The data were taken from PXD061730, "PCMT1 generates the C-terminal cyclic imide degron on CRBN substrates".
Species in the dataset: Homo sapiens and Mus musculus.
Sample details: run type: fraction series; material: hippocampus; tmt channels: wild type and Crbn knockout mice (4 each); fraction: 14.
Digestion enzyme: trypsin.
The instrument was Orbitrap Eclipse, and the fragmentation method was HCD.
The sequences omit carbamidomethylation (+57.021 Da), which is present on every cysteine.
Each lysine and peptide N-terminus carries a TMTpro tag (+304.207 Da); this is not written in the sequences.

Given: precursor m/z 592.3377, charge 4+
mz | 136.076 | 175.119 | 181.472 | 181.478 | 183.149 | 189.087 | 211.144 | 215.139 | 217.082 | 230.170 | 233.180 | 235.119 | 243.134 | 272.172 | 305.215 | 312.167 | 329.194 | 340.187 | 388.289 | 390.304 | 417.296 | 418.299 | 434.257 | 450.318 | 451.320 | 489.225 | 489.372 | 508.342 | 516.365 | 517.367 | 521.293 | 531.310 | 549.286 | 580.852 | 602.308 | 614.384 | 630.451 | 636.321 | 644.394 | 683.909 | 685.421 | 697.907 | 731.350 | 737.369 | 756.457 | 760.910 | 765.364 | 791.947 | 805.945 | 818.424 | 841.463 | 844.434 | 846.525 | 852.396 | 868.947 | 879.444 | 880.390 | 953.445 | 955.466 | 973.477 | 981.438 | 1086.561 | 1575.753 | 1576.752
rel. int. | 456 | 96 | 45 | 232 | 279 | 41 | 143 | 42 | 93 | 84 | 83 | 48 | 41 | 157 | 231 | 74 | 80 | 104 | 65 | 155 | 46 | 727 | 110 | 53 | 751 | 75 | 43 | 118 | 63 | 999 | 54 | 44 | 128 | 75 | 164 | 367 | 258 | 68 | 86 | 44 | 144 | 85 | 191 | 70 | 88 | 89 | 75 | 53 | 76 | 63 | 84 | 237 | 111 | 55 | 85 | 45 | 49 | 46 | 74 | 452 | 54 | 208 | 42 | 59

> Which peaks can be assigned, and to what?
451.32 y(1)+; 614.38 y(2)+; 685.42 y(3)+; 756.46 y(4)+; 760.91 y(11)++; 818.42 y(12)++; 868.95 y(13)++; 418.30 b(1)+; 517.37 b(2)+; 630.45 b(3)+; 846.53 b(5)+; 580.85 b(8)++; 697.91 b(10)++; 805.95 b(12)++; 841.46 b(13)++; 390.30 a(1)+; 489.37 a(2)+; 189.09 TD-CO internal; 215.14 IT internal; 217.08 TD internal; 235.12 PH internal; 136.08 Imm-Y; 305.22 whole tag

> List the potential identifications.
IVITDTGRPHSEAAYK
Estimated probability: 99%

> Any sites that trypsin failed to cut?
No missed cleavages.

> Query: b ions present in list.
b1, b2, b3, b5, b8, b10, b12 and b13.

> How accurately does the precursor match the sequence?
Against the calculated m/z of 592.3385, the error is -1.4 ppm.

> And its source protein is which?
Contactin-associated protein-like 4 (Cntnap4, Q99P47, Mus musculus), residues 766 to 781.